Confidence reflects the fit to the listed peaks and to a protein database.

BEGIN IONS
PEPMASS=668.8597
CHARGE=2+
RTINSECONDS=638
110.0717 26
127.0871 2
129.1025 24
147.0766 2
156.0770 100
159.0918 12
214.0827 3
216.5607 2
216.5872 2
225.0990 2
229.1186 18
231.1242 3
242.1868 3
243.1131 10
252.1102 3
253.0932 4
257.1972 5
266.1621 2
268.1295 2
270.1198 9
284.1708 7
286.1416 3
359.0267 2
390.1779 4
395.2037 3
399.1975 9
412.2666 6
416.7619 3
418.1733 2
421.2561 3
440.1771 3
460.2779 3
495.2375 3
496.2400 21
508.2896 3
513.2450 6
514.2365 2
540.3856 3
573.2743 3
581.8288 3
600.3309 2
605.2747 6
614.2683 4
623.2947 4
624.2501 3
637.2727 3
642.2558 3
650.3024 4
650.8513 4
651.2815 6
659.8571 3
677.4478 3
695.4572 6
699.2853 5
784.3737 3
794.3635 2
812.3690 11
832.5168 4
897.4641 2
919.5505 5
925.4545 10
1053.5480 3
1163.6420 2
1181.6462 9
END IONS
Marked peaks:
ion	m/z
y1 +H	156.0770
y2 +K	284.1708
y3 +K	412.2666
y6 +GLI	695.4572
y7 +H	832.5168
y7 2+	416.7619
y8 +S	919.5505
y8 2+	460.2779
y10 2+ +GW	581.8288
b4	418.1733
b7 +SHG	699.2853
b8 +L	812.3690
b9 +I	925.4545
b10 +K	1053.5480
b11 +K	1181.6462
y2-H2O	266.1621
b3-H2O	214.0827
b6-H2O	624.2501
b8-H2O	794.3635
b11-H2O	1163.6420
a2	147.0766
a4	390.1779
a8	784.3737
a9	897.4641
p-H2O 2+	659.8571
int(SH)	225.0990
int(IK)	242.1868
int(KK)	257.1972
int(SHGL)	395.2037
int(HGLI)	421.2561
imm H	110.0717
imm W	159.0918
Putative IDs:
1) SSGWSHGLIKKH - firm
Modified residues: none | Formula: C60H93N19O16 | Precursor mass error: +0.1 ppm | Share of listed intensity explained: 59% | Backbone bonds with an ion: 9 of 11 | From protein: Uncharacterized protein (HERILL_LOCUS8684, A0A7R8URU7) | Species: Hermetia illucens | Neutral mass: 1335.705 Da

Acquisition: Organism(s): Hermetia illucens. The spectra come from peptides that were not subjected to protease digestion. For these measurements the instrument was Q Exactive HF-X and fragmentation was done by HCD.